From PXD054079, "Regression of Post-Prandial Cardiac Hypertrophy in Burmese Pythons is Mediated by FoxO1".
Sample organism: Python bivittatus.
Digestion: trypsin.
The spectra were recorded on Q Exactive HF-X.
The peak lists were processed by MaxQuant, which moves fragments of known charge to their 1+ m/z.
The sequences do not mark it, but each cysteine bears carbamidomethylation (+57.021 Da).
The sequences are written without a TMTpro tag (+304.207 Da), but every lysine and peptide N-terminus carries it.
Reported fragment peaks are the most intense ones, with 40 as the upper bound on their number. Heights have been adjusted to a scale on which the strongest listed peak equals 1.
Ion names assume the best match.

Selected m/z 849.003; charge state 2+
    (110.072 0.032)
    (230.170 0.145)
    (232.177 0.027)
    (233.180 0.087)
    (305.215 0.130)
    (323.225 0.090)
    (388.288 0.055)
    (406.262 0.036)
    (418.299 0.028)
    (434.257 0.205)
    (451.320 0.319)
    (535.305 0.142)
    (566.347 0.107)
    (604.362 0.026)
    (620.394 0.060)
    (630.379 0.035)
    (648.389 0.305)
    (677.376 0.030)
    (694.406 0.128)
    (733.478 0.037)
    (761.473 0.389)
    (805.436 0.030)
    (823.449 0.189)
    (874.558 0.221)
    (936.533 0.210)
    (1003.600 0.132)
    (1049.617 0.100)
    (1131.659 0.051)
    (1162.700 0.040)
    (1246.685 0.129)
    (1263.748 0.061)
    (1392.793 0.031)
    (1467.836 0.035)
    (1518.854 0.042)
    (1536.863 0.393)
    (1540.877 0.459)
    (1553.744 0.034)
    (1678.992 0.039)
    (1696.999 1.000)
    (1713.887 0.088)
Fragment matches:
305.22: intact tag
406.26: a1
434.26: b1
451.32: y1
535.31: b2
566.35: y2
620.39: a3
630.38: b3-H2O
648.39: b3
677.38: y3-NH3
694.41: y3
733.48: a4
761.47: b4
805.44: y4-H2O
823.45: y4
874.56: b5
936.53: y5
1003.60: b6
1049.62: y6
1131.66: b7
1162.70: y7
1246.69: b8
1263.75: y8
1697.00: prec
Hits:
* ETLIIEQDK [99%]
Calculated mass: 1695.9904 Da; Intensity explained: 72%; Cleavages seen: 8 of 8; Protein: Protein phosphatase 1 regulatory subunit (PPP1R12A, A0A9F5JCV6); Location: 321-329; Protein's organism: Python bivittatus; Observed mass: 1695.991 Da; Stretches of unproven order: none